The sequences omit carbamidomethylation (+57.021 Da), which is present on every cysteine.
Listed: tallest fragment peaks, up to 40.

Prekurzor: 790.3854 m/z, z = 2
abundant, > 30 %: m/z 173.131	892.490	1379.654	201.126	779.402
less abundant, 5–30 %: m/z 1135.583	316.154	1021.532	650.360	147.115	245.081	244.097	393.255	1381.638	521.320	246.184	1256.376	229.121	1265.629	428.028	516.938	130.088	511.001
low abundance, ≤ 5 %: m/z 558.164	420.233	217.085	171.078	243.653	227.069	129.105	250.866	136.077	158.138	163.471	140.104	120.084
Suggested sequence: SLDENELEEQFVK
Posterior probability: 99%
Modified residues: none | Molecular formula: C68H106N16O27 | Explained intensity: 86% | From protein: Mitochondrial translation release factor in rescue (MTRFR, Q9H3J6) | Organism: Homo sapiens | Residues whose order the peaks leave open: S1-L2
Peaks accounted for:
ion	m/z
y1	147.115
y2	246.184
y3	393.255
y4	521.320
y5	650.360
y6	779.402
y7	892.490
y8	1021.532
y9	1135.583
y11	1379.654
b2	201.126
b3	316.154
y1-H2O	129.105
y1-NH3	130.088
a2	173.131
DE-CO internal	217.085
DE-H2O internal	227.069
LD internal	229.121
EN internal	244.097
DE internal	245.081
immonium F	120.084

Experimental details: The sample was obtained from Homo sapiens. Fragmentation method: HCD.